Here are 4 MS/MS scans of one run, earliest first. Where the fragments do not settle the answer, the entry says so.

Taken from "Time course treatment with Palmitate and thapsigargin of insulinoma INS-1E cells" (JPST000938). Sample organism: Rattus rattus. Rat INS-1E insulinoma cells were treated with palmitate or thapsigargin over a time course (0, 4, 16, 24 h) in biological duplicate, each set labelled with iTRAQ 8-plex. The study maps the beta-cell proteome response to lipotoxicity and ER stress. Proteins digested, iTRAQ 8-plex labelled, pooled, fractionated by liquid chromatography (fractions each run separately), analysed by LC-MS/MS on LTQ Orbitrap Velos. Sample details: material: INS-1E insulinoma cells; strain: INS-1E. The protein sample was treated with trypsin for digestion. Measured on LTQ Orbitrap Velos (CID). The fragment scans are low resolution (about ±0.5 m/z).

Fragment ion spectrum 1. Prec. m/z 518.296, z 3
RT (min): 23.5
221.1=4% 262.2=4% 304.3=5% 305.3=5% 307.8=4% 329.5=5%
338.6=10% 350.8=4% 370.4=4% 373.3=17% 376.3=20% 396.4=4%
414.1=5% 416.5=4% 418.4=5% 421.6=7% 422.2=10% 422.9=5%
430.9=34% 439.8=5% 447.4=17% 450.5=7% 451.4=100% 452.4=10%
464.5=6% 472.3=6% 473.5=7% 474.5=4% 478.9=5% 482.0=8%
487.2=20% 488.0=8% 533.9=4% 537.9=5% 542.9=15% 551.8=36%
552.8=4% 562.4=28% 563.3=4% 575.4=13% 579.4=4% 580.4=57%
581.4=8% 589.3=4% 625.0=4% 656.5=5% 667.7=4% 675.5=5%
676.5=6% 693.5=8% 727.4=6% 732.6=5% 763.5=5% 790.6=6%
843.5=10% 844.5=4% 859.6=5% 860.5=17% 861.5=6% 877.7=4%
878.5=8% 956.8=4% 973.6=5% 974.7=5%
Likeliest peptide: (+304.21)-AAQTS(-18.01)DLEK(+304.21), possible, 50%; (+304.21)-AAQTSD(-18.01)LEK(+304.21), possible, 40%
The site of the modification is ambiguous.
Peaks accounted for for the leading candidate:
338.6,b4²⁺
373.3,b5²⁺
376.3,b1
430.9,b6²⁺
447.4,b2
451.4,y1
452.4,y1 isotope
487.2,b7²⁺
542.9,b8-H2O²⁺
551.8,b8²⁺
562.4,y2-H2O
563.3,y2-H2O isotope
575.4,b3
580.4,y2
581.4,y2 isotope
693.5,y3
727.4,b5-H2O
843.5,b6-NH3
844.5,b6-NH3 isotope
860.5,b6
861.5,b6 isotope
973.6,b7

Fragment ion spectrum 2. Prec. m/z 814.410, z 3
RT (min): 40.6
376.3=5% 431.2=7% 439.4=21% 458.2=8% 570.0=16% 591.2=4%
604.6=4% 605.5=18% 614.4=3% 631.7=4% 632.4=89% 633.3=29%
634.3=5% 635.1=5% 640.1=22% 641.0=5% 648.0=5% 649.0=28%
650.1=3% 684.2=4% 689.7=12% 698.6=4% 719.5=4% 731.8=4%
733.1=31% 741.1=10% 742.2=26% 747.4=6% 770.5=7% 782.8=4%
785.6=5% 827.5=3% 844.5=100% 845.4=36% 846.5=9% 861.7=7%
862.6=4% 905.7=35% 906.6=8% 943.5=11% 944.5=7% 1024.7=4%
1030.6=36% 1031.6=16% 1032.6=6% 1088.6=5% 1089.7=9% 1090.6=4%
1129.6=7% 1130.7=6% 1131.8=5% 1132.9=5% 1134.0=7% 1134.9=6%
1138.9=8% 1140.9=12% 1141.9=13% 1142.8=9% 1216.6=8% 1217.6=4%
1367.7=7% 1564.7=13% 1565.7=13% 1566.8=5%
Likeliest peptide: unassigned

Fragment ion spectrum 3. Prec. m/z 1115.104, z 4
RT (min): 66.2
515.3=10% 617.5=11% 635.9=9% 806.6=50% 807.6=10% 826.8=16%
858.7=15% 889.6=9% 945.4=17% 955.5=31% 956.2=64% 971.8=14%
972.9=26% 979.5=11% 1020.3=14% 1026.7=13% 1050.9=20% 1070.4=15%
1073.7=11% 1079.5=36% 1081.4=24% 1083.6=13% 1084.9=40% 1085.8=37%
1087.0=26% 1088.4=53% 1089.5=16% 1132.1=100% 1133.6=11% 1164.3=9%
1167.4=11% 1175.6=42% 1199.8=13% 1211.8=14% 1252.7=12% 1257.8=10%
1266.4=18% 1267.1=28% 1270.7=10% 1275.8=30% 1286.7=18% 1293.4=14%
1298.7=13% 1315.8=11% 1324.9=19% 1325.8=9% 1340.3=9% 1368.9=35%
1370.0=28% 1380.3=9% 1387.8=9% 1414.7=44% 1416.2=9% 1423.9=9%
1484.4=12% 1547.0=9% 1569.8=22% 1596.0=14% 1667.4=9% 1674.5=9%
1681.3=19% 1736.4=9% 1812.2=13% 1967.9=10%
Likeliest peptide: no peptide assigned

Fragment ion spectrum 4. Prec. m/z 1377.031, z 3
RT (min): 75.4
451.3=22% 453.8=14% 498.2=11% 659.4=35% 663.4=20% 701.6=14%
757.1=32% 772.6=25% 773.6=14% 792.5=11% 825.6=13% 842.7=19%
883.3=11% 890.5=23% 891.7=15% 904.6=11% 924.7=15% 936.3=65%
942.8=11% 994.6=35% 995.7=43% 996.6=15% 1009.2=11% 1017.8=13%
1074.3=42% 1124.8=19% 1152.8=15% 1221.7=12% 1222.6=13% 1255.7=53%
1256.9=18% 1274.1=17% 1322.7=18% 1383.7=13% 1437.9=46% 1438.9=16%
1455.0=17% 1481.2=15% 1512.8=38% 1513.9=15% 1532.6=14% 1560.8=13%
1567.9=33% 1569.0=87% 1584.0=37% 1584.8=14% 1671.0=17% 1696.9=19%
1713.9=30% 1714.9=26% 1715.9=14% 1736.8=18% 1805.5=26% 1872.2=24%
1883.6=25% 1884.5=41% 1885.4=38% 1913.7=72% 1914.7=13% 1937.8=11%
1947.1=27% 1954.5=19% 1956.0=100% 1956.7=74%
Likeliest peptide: (+304.21)-FQSSAVM(+15.99)ALQEASEAYLVGLFEDTNLC(+47.98)AIHAK(+304.21), likely, 80%
Peaks accounted for:
451.3,y1
659.4,y3
757.1,b11²⁺
772.6,y4
773.6,y4 isotope
792.5,b12²⁺
825.6,b5 or y5-H2O
924.7,b6
936.3,b15²⁺
942.8,y14²⁺
994.6,y6
1017.8,b16²⁺
1074.3,b17²⁺
1221.7,y8
1255.7,b9
1274.1,y20²⁺
1322.7,y9
1383.7,b10
1437.9,y10 or y23²⁺
1455.0,b24²⁺
1512.8,b11
1513.9,b11 isotope
1584.0,b12
1671.0,b13
1696.9,y12-NH3
1713.9,y12
1714.9,y12 isotope